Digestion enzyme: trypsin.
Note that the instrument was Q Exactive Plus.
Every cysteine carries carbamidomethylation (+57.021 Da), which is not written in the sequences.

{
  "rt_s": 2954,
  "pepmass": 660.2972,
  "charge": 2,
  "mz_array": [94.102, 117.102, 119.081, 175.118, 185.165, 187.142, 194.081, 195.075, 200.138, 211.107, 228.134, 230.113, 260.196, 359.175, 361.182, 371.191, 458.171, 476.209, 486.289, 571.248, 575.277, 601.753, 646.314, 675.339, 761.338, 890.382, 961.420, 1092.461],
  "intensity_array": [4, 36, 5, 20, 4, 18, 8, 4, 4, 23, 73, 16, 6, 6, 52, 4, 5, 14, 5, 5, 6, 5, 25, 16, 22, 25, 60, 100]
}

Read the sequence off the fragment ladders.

Precursor at m/z 660.2972 and 2+, hence neutral mass 1318.580 Da.

y series read C-terminus first; origin at water plus a proton (19.018):
y1 175.118: +156.100 = R
y(n) 361.182: +186.064 = possibly W, or A + D, or E + G
y(n) 476.209: +115.027 = D
y(n) 575.277: +99.068 = V
y(n) 646.314: +71.037 = A
y(n) 761.338: +115.024 = D
y(n) 890.382: +129.044 = E
y(n) 961.420: +71.038 = A
y(n) 1092.461: +131.041 = M
End of the y ladder to MH+: 227.13 = possibly A + R, or L/I + N, or Q + V

Beginning at a proton (1.007), read the b ions from the N-terminus:
b2 228.134: +227.127 = possibly A + R, or L/I + N, or Q + V
b3 359.175: +131.041 = M

Together the steps give (227.127 Da)MAEDAVD(186.064 Da)R, with each open stretch written as its mass.

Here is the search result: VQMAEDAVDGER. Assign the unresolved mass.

227.127: VQ, 227.127 by calculation
186.064: GE, 186.064 by calculation
Total: 1318.582 Da calculated, 1318.580 Da from the precursor.

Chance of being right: 0.99
Assigned peaks:
  175.118 y1
  200.138 a2
  211.107 b2-NH3
  228.134 b2
  359.175 b3
  361.182 y3
  476.209 y4
  575.277 y5
  601.753 y11-H2O^2
  646.314 y6
  761.338 y7
  890.382 y8
  961.420 y9
  1092.461 y10